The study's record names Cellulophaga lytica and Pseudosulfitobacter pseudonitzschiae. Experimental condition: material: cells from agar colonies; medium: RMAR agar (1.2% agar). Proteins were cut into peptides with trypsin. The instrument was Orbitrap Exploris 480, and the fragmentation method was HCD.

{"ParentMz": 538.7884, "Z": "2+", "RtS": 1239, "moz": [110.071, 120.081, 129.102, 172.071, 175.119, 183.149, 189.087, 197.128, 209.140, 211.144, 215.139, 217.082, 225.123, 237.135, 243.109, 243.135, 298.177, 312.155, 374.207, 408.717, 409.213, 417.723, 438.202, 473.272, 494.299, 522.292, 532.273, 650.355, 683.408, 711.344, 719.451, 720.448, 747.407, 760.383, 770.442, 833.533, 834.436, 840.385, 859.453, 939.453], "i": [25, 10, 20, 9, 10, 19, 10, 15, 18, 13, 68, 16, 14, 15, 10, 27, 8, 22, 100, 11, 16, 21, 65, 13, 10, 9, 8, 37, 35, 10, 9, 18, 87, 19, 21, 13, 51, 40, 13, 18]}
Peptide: ELSPLVGM(ox)SK (very likely)
PTMs: oxidation on M8
Calculated monoisotopic mass: 1075.5583 Da
Error: +3.6 ppm
Intensity explained: 67%
Bond coverage: 4 of 9
Source protein: Small ribosomal subunit protein uS3 (rpsC, F0REZ8)
Observed mass: 1075.562 Da
Ion assignments:
y7(2+) 374.207
y7 747.407
a2 215.139
y4 438.202
y8 834.436
y6 650.355
y7-64 683.408
b2 243.135
b3-18 312.155
y8(2+) 417.723
y8-64 770.442
y1-18 129.102
int(PL-28) 183.149
b2-18 225.123
y5-64 473.272
int(PL) 211.144
y8-18(2+) 408.717
b5-18 522.292
int(LSP) 298.177